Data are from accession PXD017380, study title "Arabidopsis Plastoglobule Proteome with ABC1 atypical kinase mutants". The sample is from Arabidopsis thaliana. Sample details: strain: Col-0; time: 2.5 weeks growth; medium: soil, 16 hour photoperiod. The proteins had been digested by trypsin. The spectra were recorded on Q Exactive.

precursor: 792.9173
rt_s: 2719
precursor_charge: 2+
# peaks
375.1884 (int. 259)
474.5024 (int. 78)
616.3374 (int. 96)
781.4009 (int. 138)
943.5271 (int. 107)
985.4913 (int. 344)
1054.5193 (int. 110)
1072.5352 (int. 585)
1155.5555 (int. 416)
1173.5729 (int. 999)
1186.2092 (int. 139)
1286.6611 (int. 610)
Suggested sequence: GIQITSGFFQIW(diox)R - 35% / something unlisted - 65%
Fragment ions:
781.4009,y5
985.4913,y7
1054.5193,y8-H2O
1155.5555,y9-H2O
1173.5729,y9
1286.6611,y10